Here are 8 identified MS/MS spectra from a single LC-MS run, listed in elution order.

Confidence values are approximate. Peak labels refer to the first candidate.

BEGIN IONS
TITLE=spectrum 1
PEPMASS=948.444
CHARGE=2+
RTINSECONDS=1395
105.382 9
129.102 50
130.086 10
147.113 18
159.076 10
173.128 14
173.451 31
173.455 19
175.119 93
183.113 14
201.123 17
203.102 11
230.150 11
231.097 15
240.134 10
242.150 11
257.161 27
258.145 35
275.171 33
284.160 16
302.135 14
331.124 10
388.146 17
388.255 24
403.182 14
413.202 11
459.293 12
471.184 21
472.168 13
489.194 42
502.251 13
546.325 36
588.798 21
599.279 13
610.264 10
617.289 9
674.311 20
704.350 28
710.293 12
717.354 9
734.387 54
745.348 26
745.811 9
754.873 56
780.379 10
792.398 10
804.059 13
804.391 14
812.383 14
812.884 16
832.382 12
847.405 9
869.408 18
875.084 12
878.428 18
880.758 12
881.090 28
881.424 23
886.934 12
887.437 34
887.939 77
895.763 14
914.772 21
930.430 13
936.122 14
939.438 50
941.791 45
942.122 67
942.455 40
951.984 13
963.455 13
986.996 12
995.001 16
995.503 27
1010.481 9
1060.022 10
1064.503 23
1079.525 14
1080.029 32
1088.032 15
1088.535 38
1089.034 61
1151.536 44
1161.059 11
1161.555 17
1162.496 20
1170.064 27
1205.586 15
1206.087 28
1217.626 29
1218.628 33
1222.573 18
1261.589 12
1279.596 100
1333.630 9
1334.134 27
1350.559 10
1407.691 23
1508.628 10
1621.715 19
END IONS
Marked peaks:
- y1, 147.11
- y2, 275.17
- y3, 388.26
- y4, 459.29
- y5, 546.33
- y7, 734.39
- y9, 963.46
- y10, 1064.50
- y11, 1151.54
- y12, 1222.57
- y13, 1279.60
- y14, 1407.69
- y14^2, 704.35
- y15^2, 754.87
- y16^2, 812.38
- y17^2, 869.41
- b2, 159.08
- b4, 388.15
- b5, 489.19
- b6, 617.29
- b7, 674.31
- b8, 745.35
- b9, 832.38
- b12, 1162.50
- b13^2, 610.26
- b14, 1350.56
- b16, 1508.63
- b17, 1621.72
- y1-H2O, 129.10
- y1-NH3, 130.09
- y2-H2O, 257.16
- y2-NH3, 258.15
- y7-NH3, 717.35
- y13-H2O, 1261.59
- b5-H2O, 471.18
- b5-NH3, 472.17
- b6-H2O, 599.28
- b15-H2O^2, 710.29
- b16-H2O^2, 745.81
- parent-H2O^2, 939.44
- internal TND, 331.12
- y16^2 M+1, 812.88
Possible identities:
- GTNDTKGASTNDGMSALQK (confidence 99%)
Chemical formula: C74H126N24O32S
Calculated monoisotopic mass: 1894.8691 Da
Matched intensity: 44%
Backbone bonds with an ion: 16 of 18
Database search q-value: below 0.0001
Protein match: Peptidoglycan-associated lipoprotein (pal, A0AA86ALS5)

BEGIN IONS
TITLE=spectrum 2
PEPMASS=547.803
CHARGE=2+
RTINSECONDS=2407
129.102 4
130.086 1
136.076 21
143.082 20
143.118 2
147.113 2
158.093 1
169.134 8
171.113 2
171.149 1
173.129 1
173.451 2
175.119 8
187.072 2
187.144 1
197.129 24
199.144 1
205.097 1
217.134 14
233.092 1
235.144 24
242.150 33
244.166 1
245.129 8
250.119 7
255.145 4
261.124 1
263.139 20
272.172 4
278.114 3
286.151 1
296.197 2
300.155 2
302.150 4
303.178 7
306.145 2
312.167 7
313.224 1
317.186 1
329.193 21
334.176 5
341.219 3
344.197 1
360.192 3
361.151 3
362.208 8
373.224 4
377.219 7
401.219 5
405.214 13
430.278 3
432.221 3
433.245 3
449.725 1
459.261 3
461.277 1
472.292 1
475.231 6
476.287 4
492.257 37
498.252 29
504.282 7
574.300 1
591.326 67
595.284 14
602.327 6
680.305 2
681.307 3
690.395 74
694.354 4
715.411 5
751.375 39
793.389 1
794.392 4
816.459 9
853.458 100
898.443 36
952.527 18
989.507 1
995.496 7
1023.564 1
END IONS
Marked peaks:
- y1, 175.12
- y2, 272.17
- y3, 329.19
- y4, 492.26
- y5, 591.33
- y6, 690.40
- y7, 853.46
- y8, 952.53
- y9, 1023.56
- b2, 143.08
- b3, 242.15
- b4, 405.21
- b5, 504.28
- y1-NH3, 158.09
- y2-NH3, 255.15
- y3-NH3, 312.17
- y4-NH3, 475.23
- y5-NH3, 574.30
- a4, 377.22
- a5, 476.29
- internal AV-CO, 143.12
- internal AV, 171.11
- internal VV-CO, 171.15
- internal VV, 199.14
- internal VY-CO, 235.14
- internal VY, 263.14
- internal AVY, 334.18
- internal VYV, 362.21
- internal AVYV, 433.25
- internal VYVV, 461.28
- Imm-Y, 136.08
Possible identities:
- AAVYVVYGPR (confidence 99%)
Chemical formula: C52H79N13O13
Calculated monoisotopic mass: 1093.5920 Da
Matched intensity: 64%
Backbone bonds with an ion: 9 of 9
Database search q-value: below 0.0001
Likely interfering peptide: NYTIGDAIAR [z=2] - b2 278.11, y4 430.28, y6 602.33, y7 715.41, y8 816.46

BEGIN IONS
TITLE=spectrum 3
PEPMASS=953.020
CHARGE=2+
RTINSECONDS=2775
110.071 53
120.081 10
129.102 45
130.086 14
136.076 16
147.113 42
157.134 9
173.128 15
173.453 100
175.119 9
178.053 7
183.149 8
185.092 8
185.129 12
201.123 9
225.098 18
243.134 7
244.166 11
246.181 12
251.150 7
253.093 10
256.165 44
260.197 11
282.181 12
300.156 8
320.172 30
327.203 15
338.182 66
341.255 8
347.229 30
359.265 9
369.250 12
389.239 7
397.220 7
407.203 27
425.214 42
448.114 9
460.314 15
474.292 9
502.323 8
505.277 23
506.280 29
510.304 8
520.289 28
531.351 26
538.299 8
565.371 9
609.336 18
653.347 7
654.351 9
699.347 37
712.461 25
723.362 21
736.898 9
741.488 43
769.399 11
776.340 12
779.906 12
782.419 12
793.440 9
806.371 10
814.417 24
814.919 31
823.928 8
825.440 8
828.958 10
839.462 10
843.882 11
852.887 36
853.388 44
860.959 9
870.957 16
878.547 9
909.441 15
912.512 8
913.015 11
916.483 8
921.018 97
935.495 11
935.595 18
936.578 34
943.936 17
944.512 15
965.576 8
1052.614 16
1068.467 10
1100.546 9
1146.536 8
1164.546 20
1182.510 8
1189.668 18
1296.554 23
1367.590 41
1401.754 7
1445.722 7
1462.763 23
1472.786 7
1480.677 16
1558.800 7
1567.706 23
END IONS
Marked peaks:
- y1, 147.11
- y2, 260.20
- y3, 347.23
- y4, 460.31
- y5, 531.35
- y7, 741.49
- y8, 878.55
- y9, 965.58
- y10, 1052.61
- y11, 1189.67
- y15^2, 825.44
- y16^2, 860.96
- b2, 185.13
- b3, 256.17
- b4, 369.25
- b11, 1164.55
- b14, 1445.72
- b14^2, 723.36
- b15, 1558.80
- b15^2, 779.91
- y1-H2O, 129.10
- y1-NH3, 130.09
- y9-H2O^2, 474.29
- y13-CH4SO, 1401.75
- y14-CH4SO, 1472.79
- y15-CH4SO^2, 793.44
- y16-CH4SO^2, 828.96
- b11-CH4SO, 1100.55
- b11-H2O, 1146.54
- b16-H2O^2, 814.42
- b17-H2O^2, 870.96
- a2, 157.13
- a4, 341.26
- parent-CH4SO^2, 921.02
- parent-NH3^2, 944.51
- internal PIA, 282.18
- internal AALA, 327.20
- Imm-H, 110.07
- b16-H2O^2 M+1, 814.92
Possible identities:
- LAALAEM(ox)HSSHPIALSIK (confidence 99%)
Chemical formula: C84H141N23O25S
Calculated monoisotopic mass: 1904.0190 Da
Matched intensity: 41%
Backbone bonds with an ion: 13 of 17
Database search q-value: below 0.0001
Protein match: P-type Zn(2+) transporter (SMUL_1016, A0AA86E1Y7)

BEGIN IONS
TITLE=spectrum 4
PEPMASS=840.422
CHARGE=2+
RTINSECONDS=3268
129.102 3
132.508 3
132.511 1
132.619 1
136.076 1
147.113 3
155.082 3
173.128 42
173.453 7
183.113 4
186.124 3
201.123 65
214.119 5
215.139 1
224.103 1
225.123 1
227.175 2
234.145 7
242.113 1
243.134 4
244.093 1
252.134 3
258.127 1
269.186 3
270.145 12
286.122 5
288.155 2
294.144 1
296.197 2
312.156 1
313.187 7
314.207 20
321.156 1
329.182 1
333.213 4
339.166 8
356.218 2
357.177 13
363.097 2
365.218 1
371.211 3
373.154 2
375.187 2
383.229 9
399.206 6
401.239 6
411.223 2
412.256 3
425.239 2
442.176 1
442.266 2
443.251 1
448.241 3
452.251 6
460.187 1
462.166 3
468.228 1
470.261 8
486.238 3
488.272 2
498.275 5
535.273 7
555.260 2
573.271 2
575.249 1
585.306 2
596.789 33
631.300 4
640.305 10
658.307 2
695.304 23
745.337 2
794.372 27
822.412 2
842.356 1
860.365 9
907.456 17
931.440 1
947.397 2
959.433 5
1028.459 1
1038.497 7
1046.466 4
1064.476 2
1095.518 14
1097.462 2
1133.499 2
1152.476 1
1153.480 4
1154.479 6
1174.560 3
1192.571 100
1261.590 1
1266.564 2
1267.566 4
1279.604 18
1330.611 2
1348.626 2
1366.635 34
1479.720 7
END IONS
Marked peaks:
- y1, 147.11
- y2, 234.15
- y3, 333.21
- y4, 448.24
- y5, 535.27
- y6, 695.30
- y7, 794.37
- y8, 907.46
- y9, 1038.50
- y10, 1095.52
- y11, 1192.57
- y11^2, 596.79
- y12, 1279.60
- y12^2, 640.31
- y13, 1366.64
- y14, 1479.72
- b2, 201.12
- b3, 314.21
- b4, 401.24
- b5, 488.27
- y1-H2O, 129.10
- y11-H2O, 1174.56
- y12-H2O, 1261.59
- y12-H2O^2, 631.30
- y13-H2O, 1348.63
- b2-H2O, 183.11
- b3-H2O, 296.20
- b4-H2O, 383.23
- b5-H2O, 470.26
- a2, 173.13
- internal PG, 155.08
- internal SPG-H2O, 224.10
- internal II, 227.18
- internal SPG, 242.11
- internal ISS-H2O, 270.15
- internal PGM, 286.12
- internal ISS, 288.16
- internal C(cam)SD, 363.10
- internal SPGM, 373.15
- internal PGMI, 399.21
- internal VC(cam)SD, 462.17
- internal PGMIV, 498.28
- internal PGMIVC(cam), 658.31
Possible identities:
- SIISSPGMIVC(cam)SDVSK (confidence 99%)
Chemical formula: C70H122N18O25S2
Calculated monoisotopic mass: 1678.8270 Da
Matched intensity: 77%
Backbone bonds with an ion: 14 of 15
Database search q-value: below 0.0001
Protein match: Protein TolB (SMUL_0692, A0AA86AJS5)

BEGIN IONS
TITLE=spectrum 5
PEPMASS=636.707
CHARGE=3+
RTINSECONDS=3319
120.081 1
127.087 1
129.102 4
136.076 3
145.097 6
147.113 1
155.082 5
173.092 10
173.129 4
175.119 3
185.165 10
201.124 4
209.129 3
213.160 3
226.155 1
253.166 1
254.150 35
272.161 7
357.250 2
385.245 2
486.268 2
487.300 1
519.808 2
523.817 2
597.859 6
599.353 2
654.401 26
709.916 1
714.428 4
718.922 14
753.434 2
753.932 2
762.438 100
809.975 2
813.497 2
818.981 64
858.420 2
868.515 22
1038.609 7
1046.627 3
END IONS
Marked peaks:
- y1, 175.12
- y4, 487.30
- y7, 714.43
- y8, 813.50
- y10, 1038.61
- y10^2, 519.81
- y11^2, 597.86
- y12^2, 654.40
- y13^2, 718.92
- y14^2, 762.44
- y15^2, 818.98
- y16^2, 868.52
- b2, 173.09
- b3, 272.16
- b4, 385.25
- y13-H2O^2, 709.92
- y14-H2O^2, 753.43
- y14-NH3^2, 753.93
- y15-H2O^2, 809.98
- b2-H2O, 155.08
- b3-H2O, 254.15
- a2, 145.10
- a4, 357.25
- internal TV-CO, 173.13
- internal VI-CO, 185.17
- internal TV, 201.12
- internal VI, 213.16
- internal SEIR, 486.27
Possible identities:
- ATVISEIRPQVGGIIQAR (confidence 99%)
Chemical formula: C83H146N26O25
Calculated monoisotopic mass: 1907.0952 Da
Matched intensity: 94%
Backbone bonds with an ion: 11 of 17
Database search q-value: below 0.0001
Protein match: Multidrug efflux pump, lipoprotein EefB (SMUL_2620, A0AA86ANC6)

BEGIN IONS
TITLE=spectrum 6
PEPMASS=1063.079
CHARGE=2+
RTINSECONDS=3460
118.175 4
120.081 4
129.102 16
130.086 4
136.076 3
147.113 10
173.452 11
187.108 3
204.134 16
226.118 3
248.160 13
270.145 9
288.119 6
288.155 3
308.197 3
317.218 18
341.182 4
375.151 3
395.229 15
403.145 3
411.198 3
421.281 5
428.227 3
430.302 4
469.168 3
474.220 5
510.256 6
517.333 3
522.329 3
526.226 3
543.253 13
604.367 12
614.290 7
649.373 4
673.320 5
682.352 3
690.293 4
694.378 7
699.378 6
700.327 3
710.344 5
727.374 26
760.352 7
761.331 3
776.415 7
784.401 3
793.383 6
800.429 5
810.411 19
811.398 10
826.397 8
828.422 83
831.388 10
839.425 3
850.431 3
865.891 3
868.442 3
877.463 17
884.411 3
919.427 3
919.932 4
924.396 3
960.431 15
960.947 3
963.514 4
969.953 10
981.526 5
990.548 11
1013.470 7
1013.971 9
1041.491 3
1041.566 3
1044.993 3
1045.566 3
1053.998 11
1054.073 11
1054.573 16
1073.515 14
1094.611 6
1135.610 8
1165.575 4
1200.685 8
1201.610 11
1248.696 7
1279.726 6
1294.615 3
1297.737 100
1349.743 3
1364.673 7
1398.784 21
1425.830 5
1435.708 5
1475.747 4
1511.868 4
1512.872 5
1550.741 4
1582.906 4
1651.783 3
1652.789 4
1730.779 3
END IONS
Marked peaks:
- y1, 147.11
- y2, 204.13
- y3, 317.22
- y4, 430.30
- y5, 517.33
- y6, 604.37
- y8, 776.42
- y9, 877.46
- y10, 990.55
- y12, 1200.69
- y13, 1297.74
- y13^2, 649.37
- y14, 1398.78
- y15, 1511.87
- y16, 1582.91
- b4, 428.23
- b5, 543.25
- b6, 614.29
- b7, 727.37
- b8, 828.42
- b11, 1135.61
- b12, 1248.70
- b13, 1349.74
- y1-H2O, 129.10
- y1-NH3, 130.09
- y2-NH3, 187.11
- y13-H2O, 1279.73
- b2-NH3, 226.12
- b4-NH3, 411.20
- b5-NH3, 526.23
- b7-NH3, 710.34
- b8-H2O, 810.41
- b8-NH3, 811.40
- b17-H2O^2, 839.43
- a7, 699.38
- a8, 800.43
- parent-H2O^2, 1054.07
- parent-NH3^2, 1054.57
- internal PPI, 308.20
- internal PPII, 421.28
- internal PPIIT, 522.33
- y15 M+1, 1512.87
Possible identities:
- KNGQDALTPPIITGDSSILGK (confidence 99%)
Chemical formula: C92H157N25O32
Calculated monoisotopic mass: 2124.1426 Da
Matched intensity: 62%
Backbone bonds with an ion: 15 of 20
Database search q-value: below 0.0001
Protein match: Extracellular solute-binding protein, family 1 (SMUL_2868, A0AA86ANI4)
Likely interfering peptide: VSTADTDAYKIEASYDFTK [z=2] - y2 248.16, b3 288.16, y3 395.23, b5 474.22, y4 510.26, y5 673.32, b7 690.29, y6 760.35, b8 761.33, y7 831.39, b9 924.40, y8 960.43, y9 1073.52, b11 1165.58, y10 1201.61, b12 1294.62, y11 1364.67, y12 1435.71, y13 1550.74, y14 1651.78, b16 1730.78

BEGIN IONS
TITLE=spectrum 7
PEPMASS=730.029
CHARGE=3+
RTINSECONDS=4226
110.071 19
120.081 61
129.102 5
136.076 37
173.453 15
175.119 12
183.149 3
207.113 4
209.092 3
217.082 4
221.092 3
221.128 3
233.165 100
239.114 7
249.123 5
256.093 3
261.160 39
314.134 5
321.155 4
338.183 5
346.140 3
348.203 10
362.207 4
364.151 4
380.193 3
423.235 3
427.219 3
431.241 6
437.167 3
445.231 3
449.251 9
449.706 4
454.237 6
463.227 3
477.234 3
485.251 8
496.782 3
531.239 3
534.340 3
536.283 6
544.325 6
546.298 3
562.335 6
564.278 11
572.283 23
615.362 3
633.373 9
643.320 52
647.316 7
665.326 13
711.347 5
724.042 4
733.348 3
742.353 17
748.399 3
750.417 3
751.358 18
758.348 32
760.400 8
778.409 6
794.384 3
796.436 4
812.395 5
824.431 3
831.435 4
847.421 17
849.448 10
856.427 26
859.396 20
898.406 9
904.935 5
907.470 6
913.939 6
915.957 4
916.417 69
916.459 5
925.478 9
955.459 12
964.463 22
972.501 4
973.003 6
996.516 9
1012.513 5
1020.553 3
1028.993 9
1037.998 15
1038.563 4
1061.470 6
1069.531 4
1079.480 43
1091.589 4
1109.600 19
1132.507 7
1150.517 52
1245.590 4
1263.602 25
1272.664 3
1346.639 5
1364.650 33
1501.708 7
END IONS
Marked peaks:
- y1, 175.12
- y2, 338.18
- y3, 485.25
- y4, 572.28
- y5, 643.32
- y6, 758.35
- y7, 859.40
- y8, 916.42
- y9, 1079.48
- y10, 1150.52
- y11, 1263.60
- y12, 1364.65
- y13, 1501.71
- y13^2, 751.36
- y15^2, 856.43
- y16^2, 913.94
- y17^2, 964.46
- y18^2, 1038.00
- b2, 261.16
- b3, 362.21
- b4, 477.23
- b7, 824.43
- b8, 925.48
- b9, 1038.56
- b10, 1109.60
- b11, 1272.66
- y2-NH3, 321.16
- y8-H2O, 898.41
- y8-H2O^2, 449.71
- y9-H2O, 1061.47
- y9-H2O^2, 531.24
- y10-H2O, 1132.51
- y11-H2O, 1245.59
- y12-H2O, 1346.64
- y13-H2O^2, 742.35
- y15-H2O^2, 847.42
- y16-H2O^2, 904.94
- y17-H2O^2, 955.46
- y18-H2O^2, 1028.99
- b8-H2O, 907.47
- b8-H2O^2, 454.24
- b9-H2O, 1020.55
- b10-H2O, 1091.59
- b10-H2O^2, 546.30
- a2, 233.17
- a7, 796.44
- internal TD, 217.08
- internal YG, 221.09
- internal FT-CO, 221.13
- internal HT, 239.11
- internal FT, 249.12
- internal TDP, 314.13
- internal FTD-H2O, 346.14
- internal PLH, 348.20
- internal FTD, 364.15
- internal HTIA, 423.24
- internal TDPL, 427.22
- internal YGTD, 437.17
- internal PLHT, 449.25
- internal DPLH, 463.23
- internal PLHTI, 562.34
- internal PLHTIA, 633.37
- Imm-H, 110.07
- Imm-F, 120.08
- Imm-Y, 136.08
Possible identities:
- IFTDPLHTIAYGTDASFYR (confidence 99%)
Chemical formula: C102H146N24O30
Calculated monoisotopic mass: 2187.0637 Da
Matched intensity: 84%
Backbone bonds with an ion: 17 of 18
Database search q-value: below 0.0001
Protein match: D-lactate dehydrogenase (cytochrome) (SMUL_0787, A0AA86DYV9)

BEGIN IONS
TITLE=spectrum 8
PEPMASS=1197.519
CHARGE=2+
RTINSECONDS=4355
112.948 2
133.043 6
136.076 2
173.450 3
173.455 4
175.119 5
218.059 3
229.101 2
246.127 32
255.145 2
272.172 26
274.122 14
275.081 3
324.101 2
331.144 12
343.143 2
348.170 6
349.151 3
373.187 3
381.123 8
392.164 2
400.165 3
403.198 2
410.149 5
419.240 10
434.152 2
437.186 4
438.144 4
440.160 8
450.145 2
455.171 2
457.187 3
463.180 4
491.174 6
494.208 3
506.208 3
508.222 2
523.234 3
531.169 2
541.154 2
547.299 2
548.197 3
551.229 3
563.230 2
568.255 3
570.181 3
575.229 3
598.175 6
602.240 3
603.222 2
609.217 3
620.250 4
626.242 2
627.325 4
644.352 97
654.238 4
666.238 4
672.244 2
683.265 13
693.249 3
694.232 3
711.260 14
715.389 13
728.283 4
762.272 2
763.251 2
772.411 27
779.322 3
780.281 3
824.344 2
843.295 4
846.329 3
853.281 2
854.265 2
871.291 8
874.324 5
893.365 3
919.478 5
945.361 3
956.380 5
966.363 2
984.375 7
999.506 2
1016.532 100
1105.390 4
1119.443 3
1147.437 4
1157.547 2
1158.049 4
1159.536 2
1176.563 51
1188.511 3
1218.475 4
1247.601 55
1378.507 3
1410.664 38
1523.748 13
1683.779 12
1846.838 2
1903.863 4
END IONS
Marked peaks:
- y1, 175.12
- y2, 272.17
- y3, 419.24
- y4, 547.30
- y5, 644.35
- y6, 715.39
- y7, 772.41
- y8, 919.48
- y9, 1016.53
- y10, 1176.56
- y11, 1247.60
- y12, 1410.66
- y13, 1523.75
- y14, 1683.78
- y15, 1846.84
- y16, 1903.86
- b2, 274.12
- b3, 331.14
- b4, 491.17
- b5, 548.20
- b6, 711.26
- b7, 871.29
- b8, 984.38
- b9, 1147.44
- b10, 1218.48
- b11, 1378.51
- y2-NH3, 255.15
- y5-NH3, 627.33
- y9-NH3, 999.51
- y10-NH3, 1159.54
- b6-H2O, 693.25
- b7-H2O, 853.28
- b8-H2O, 966.36
- a1, 133.04
- a2, 246.13
- a4, 463.18
- a6, 683.27
- a7, 843.30
- a8, 956.38
- a9, 1119.44
- parent-H2O^2, 1188.51
- internal GC(cam), 218.06
- internal GC(cam)G, 275.08
- internal YC(cam), 324.10
- internal PQF, 373.19
- internal C(cam)GY, 381.12
- internal YC(cam)L, 437.19
- internal GC(cam)GY, 438.14
- internal GYC(cam)L, 494.21
- internal C(cam)LYA, 508.22
- internal C(cam)GYC(cam), 541.15
- Imm-Y, 136.08
Possible identities:
- C(cam)IGC(cam)GYC(cam)LYAC(cam)PFGAPQFPR (confidence 99%)
Chemical formula: C106H152N28O28S4
Calculated monoisotopic mass: 2393.0214 Da
Matched intensity: 82%
Backbone bonds with an ion: 18 of 19
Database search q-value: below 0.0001

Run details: The study's record names Sulfurospirillum multivorans and Sulfurospirillum cavolei NBRC 109482. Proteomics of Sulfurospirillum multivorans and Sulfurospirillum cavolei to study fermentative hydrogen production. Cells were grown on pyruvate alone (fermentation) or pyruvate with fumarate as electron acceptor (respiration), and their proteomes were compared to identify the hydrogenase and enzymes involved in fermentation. Conditions of this sample: material: cells; extract: crude extract, short SDS gel cleanup. Protease for the digest: trypsin. Data were collected with HCD fragmentation on Orbitrap Fusion.